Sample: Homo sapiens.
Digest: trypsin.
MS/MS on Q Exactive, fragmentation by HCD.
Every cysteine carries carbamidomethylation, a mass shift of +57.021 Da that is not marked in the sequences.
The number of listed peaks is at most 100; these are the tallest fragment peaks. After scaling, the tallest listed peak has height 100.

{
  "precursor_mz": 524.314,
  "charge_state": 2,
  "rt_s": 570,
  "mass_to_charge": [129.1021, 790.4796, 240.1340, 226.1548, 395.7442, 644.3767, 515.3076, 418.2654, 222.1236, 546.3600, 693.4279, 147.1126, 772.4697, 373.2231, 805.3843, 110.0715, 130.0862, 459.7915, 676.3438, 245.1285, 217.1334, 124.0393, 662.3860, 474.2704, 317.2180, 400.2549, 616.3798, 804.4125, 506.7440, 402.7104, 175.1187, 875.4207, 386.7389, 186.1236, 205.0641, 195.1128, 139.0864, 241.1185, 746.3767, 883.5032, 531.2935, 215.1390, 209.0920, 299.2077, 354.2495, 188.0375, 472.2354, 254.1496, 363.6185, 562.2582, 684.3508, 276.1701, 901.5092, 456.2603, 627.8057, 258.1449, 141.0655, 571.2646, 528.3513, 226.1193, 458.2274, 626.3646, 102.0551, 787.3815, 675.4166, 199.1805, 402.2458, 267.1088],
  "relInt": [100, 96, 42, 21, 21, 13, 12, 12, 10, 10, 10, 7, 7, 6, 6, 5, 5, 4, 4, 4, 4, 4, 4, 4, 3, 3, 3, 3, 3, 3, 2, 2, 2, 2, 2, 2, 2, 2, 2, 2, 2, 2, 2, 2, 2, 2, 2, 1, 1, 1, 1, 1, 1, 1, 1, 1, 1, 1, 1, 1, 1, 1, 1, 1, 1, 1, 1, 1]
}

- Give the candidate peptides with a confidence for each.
    EKPFKTGLK, probability 99%

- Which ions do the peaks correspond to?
  102.0551 → a1
129.1021 → y1-H2O
130.0862 → y1-NH3
147.1126 → y1
217.1334 → int(PF-CO)
226.1548 → int(KP)
240.1340 → b2-H2O
241.1185 → b2-NH3
245.1285 → int(PF)
258.1449 → b2
276.1701 → int(FK)
299.2077 → y3-H2O
317.2180 → y3
373.2231 → int(KPF)
386.7389 → y7-H2O^2+
395.7442 → y7^2+
400.2549 → y4-H2O
418.2654 → y4
459.7915 → y8^2+
474.2704 → int(PFKT)
515.3076 → precursor-H2O^2+
528.3513 → y5-H2O
531.2935 → int(PFKTG)
546.3600 → y5
644.3767 → int(PFKTGL)
675.4166 → y6-H2O
693.4279 → y6
772.4697 → y7-H2O
790.4796 → y7
883.5032 → b8-H2O
901.5092 → b8

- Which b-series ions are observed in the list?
  b2 and b8.

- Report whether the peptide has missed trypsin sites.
  The chain stayed uncut after K5, which makes 1.